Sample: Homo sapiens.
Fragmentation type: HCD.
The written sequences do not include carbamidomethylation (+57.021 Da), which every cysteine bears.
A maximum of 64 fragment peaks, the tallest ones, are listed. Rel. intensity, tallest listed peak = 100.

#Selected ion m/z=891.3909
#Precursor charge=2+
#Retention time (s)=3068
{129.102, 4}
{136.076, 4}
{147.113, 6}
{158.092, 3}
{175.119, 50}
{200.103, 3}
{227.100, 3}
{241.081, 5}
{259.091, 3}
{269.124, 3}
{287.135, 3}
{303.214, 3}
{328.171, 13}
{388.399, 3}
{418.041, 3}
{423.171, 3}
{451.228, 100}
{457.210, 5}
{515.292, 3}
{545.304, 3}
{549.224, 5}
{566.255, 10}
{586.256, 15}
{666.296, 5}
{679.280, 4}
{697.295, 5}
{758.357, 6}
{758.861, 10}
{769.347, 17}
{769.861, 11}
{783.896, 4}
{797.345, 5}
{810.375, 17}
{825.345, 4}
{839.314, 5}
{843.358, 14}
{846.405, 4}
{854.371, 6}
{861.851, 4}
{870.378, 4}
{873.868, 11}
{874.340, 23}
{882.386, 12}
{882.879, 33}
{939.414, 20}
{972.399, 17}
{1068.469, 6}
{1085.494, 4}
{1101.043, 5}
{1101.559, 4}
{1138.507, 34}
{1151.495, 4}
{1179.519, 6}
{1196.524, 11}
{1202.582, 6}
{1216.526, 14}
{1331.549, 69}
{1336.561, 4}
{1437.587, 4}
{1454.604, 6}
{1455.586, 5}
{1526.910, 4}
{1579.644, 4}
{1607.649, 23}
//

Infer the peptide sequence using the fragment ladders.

The neutral mass of the precursor (m/z 891.3909, 2+) is 1780.767 Da.

Stepping through the y ions from the C-terminus, beginning from water plus a proton (19.018):
y1 175.119: +156.101 = R
y3 451.228: +276.109 = a gap consistent with E + F
y4 566.255: +115.027 = D
y5 697.295: +131.040 = M
y6 810.375: +113.080 = L/I
y7 939.414: +129.039 = E
y8 1068.469: +129.055 = E
y9 1196.524: +128.055 = Q
y11 1454.604: +258.080 = perhaps E + E
Spacing between the final y ion and MH+: 327.17 = residues not identified by this step

b ladder, starting at 1.007 for a proton, read from the N-terminus:
b ion 328.171: +327.164 = residues not identified by this step
b ion 457.210: +129.039 = E
b ion 586.256: +129.046 = E
b ion 843.358: +257.102 = a gap consistent with A + W, or C(+57.02) + P, or E + Q
b ion 972.399: +129.041 = E
b ion 1085.494: +113.095 = L/I
b ion 1216.526: +131.032 = M
b ion 1331.549: +115.023 = D
b ion 1607.649: +276.100 = a gap consistent with E + F
Mass difference, last b ion to MH+ minus H2O: 156.11 = R

Partial sequence: [327.164 Da]EEQEELMD[276.100 Da]R. Leu and Ile weigh the same, so both are written L.

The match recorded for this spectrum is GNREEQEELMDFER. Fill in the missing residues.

GNR weighs 327.166, for the gap of 327.164.
FE weighs 276.111, for the gap of 276.100.
The whole peptide comes to 1780.769 Da, against 1780.767 measured.

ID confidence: 99%
Peaks accounted for:
y1-NH3: 158.092
y1: 175.119
internal-EE-H2O: 241.081
internal-EE: 259.091
y2-NH3: 287.135
b3: 328.171
y3: 451.228
b4: 457.210
y4-NH3: 549.224
y4: 566.255
b5: 586.256
y5-H2O: 679.280
y5: 697.295
y12-NH3^2+: 797.345
y6: 810.375
b7-H2O: 825.345
b7: 843.358
y13-NH3^2+: 854.371
precursor-H2O^2+: 882.386
precursor-NH3^2+: 882.879
y7: 939.414
b8: 972.399
y8: 1068.469
b9: 1085.494
y9: 1196.524
b10: 1216.526
b11: 1331.549
y11-NH3: 1437.587
y11: 1454.604
b13: 1607.649